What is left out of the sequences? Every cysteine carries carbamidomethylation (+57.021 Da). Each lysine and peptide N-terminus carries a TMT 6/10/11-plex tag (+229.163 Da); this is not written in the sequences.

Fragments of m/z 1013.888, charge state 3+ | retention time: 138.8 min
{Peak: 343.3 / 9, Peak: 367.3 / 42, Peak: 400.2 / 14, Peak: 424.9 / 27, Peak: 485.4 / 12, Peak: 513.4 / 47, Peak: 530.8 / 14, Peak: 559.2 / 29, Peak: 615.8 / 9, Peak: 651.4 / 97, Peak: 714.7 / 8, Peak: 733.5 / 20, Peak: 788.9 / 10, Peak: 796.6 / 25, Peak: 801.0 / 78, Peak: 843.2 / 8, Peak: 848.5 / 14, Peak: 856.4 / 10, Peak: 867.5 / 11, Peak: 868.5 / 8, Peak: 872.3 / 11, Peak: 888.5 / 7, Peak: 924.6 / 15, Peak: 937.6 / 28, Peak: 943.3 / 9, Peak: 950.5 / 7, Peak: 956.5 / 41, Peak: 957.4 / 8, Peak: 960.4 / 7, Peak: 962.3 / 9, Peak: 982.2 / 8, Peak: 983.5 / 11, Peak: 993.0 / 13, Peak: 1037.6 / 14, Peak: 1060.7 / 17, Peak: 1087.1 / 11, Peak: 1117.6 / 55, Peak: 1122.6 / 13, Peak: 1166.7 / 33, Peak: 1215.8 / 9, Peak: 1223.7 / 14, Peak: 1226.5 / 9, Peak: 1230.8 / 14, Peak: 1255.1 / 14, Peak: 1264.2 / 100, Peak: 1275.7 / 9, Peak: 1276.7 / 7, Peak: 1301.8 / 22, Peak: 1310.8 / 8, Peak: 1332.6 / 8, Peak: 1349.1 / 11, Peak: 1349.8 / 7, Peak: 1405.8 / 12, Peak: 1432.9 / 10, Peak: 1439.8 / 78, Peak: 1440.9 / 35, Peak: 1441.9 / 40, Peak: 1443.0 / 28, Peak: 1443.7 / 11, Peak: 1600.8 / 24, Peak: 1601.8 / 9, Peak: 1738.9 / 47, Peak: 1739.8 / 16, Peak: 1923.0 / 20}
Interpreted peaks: 1264.2 [y21²⁺] | 651.4 [y8²⁺] | 801.0 [y11²⁺] | 1439.8 [b13] | 1117.6 [y6] | 513.4 [b3] | 1738.9 [b16] | 367.3 [y2²⁺] | 1440.9 [b13 M+1] | 1166.7 [b10] | 559.2 [y6²⁺] | 937.6 [y14²⁺] | 424.9 [y3²⁺] | 796.6 [b6] | 1600.8 [y11] | 1301.8 [y8] | 1923.0 [b18] | 733.5 [y2] | 1060.7 [y5] | 1739.8 [b16 M+1] | 924.6 [b8] | 400.2 [b2] | 1037.6 [b9] | 848.5 [y3] | 1255.1 [y21-H2O²⁺] | 530.8 [y5²⁺] | 1223.7 [b11] | 1230.8 [y7] | 1122.6 [y18²⁺] | 485.4 [a3] | 867.5 [b7] | 1087.1 [y17²⁺] | 1349.1 [y23²⁺] | 856.4 [y12-H2O²⁺] | 1215.8 [y20²⁺] | 962.3 [b18²⁺] | 615.8 [y7²⁺] | 343.3 [b1] | 1601.8 [y11 M+1] | 1310.8 [b12] | 843.2 [y21³⁺] | 868.5 [b7 M+1] | 1332.6 [b23²⁺]
Assignment: LGLPGEAGLEGSEPSDALGPDDKK
Assignment confidence: very strong
Next best: none close
Mods: only the fixed ones; Elemental formula: C124[13C]12H222N29[15N]3O45; Theoretical neutral mass: 3038.6380 Da; Bonds covered: 19 of 23; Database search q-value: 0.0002; From protein: Histone-lysine N-methyltransferase 2D (KMT2D, O14686); Position in protein: 1618-1641

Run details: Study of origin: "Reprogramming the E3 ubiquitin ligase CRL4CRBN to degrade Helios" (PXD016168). The origin of the sample is Homo sapiens. Experimental condition: run type: fraction series; strain: Jurkat; material: cells; health: T-cell acute lymphoblastic leukemia cell line; time: 4 hours; tmt channels: vehicle (DMSO) x3, ALV1 1 µM, ALV2 1 µM; fraction: 7. The enzyme used for digestion was trypsin. The instrument in this experiment was Orbitrap Fusion Lumos; ions were fragmented by CID. Expect fragment mass errors of up to 0.5 m/z.